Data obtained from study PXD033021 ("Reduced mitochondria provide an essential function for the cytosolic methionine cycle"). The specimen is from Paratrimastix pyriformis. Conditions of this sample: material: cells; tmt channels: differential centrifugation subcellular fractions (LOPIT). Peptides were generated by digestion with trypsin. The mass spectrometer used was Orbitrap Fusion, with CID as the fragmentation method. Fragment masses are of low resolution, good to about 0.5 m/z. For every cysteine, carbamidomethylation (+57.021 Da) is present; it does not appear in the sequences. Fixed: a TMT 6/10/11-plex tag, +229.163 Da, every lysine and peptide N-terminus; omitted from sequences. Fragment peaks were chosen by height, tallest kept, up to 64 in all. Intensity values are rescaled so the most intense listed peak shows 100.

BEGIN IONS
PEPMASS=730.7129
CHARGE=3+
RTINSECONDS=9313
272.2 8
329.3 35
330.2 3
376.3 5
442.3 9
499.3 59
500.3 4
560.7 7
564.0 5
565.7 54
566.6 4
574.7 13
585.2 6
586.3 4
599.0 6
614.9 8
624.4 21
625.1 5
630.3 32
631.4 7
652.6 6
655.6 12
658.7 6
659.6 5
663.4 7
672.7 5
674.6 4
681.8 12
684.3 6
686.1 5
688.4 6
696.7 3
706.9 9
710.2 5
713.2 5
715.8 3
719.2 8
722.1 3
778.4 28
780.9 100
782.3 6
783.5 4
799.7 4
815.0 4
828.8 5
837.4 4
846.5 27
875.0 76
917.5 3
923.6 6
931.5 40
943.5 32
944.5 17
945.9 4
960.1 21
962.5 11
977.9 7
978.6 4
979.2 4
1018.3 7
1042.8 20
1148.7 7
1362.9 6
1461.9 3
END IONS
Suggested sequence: AAYQDPSWVDVVMGLGPR
Chance of being right: 99%
Mods: only the fixed ones; Error: +1.2 ppm; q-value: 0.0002; Protein match: Vacuolar protein 8 (PAPYR_2405, A0ABQ8UQA5); Position in protein: 4226-4243; Species: Paratrimastix pyriformis; Precursor neutral mass: 2189.117 Da
Fragment assignments:
y2+ 272.2
y3+ 329.3
y4+ 442.3
y5+ 499.3
y5+ isotope 500.3
b8++ 574.7
y11++ 614.9
b9++ 624.4
y6+ 630.3
y6+ isotope 631.4
y12++ 658.7
b4+ 663.4
b10++ 681.8
y13++ 706.9
b5+ 778.4
b12++ 780.9
b13-H2O++ 837.4
b13++ 846.5
b14++ 875.0
b15++ 931.5
y9+ 943.5
y9+ isotope 944.5
b16++ 960.1
b7+ 962.5
y10+ 1042.8
b8+ 1148.7
b11+ 1461.9